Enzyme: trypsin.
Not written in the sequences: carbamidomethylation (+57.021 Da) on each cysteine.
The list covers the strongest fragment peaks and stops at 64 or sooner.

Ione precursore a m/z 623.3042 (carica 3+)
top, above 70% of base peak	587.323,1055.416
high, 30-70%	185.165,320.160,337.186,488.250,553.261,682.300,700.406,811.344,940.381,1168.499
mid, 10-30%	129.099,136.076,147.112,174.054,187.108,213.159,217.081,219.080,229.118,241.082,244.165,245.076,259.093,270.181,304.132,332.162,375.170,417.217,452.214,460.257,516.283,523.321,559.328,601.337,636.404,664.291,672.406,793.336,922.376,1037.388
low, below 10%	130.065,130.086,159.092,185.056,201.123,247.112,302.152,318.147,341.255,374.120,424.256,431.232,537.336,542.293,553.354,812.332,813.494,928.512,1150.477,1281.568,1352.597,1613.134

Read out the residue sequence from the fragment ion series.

Precursor: m/z 623.3042; charge: 3+; neutral mass: 1866.891 Da.

y ladder, starting at 19.018 for water plus a proton, read from the C-terminus:
y1 147.112: +128.094 = K
y2 337.186: +190.074 = W(+3.99)
y3 452.214: +115.028 = D
y4 553.261: +101.047 = T
y5 682.300: +129.039 = E
y6 811.344: +129.044 = E
y7 940.381: +129.037 = E
y8 1055.416: +115.035 = D
y9 1168.499: +113.083 = L/I
y10 1281.568: +113.069 = L/I
y11 1352.597: +71.029 = A
Gap between the last y ion and the whole peptide (MH+): 515.30 = residues left unassigned

The b ladder begins at 1.007 (a proton) and is read from the N-terminus:
b2 213.159: +212.152 = a gap that may be L/I + V (this step gives no order)
b3 270.181: +57.022 = G
b5 516.283: +246.102 = a gap that may be M(+15.99) + V (this step gives no order)
b6 587.323: +71.040 = A
b7 700.406: +113.083 = L/I
b8 813.494: +113.088 = L/I
b9 928.512: +115.018 = D

Partial sequence: [212.152]G[246.102]ALLDEEETDW[Trp->Kynurenin]K. Read L as L or I.

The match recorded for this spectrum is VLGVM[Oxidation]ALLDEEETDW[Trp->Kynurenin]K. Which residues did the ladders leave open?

212.152 Da is VL, whose residues add up to 212.152.
246.102 Da is VM[Oxidation], whose residues add up to 246.104.
Whole peptide: calculated 1866.892 Da, measured 1866.891.

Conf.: high, 90%
Fragment ions:
y8 1055.416
b6 587.323
y5 682.300
y9 1168.499
y6 811.344
b7 700.406
y4 553.261
a2 185.165
y2 337.186
y7 940.381
y2-NH3 320.160
int DE 245.076
int GVM[Oxidation] 304.132
int GVM[Oxidation]A 375.170
int TD 217.081
y7-H2O 922.376
y3 452.214
y6-H2O 793.336
y8-H2O 1037.388
b5 516.283
b2 213.159
int LD 229.118
y1 147.112
y5-H2O 664.291
a7 672.406
a6 559.328
int EE 259.093
int M[Oxidation]AL 332.162
b6-CH4SO 523.321
b3 270.181
b7-CH4SO 636.404
int M[Oxidation]A 219.080
int EE-H2O 241.082
int LGVM[Oxidation] 417.217
y1-NH3 130.086
int DEE 374.120
b9 928.512
y11 1352.597
y10 1281.568
b8 813.494
Imm-W 159.092
y9-H2O 1150.477
int LD-CO 201.123
int VM[Oxidation] 247.112
int VM[Oxidation]AL 431.232
int VM[Oxidation]A 318.147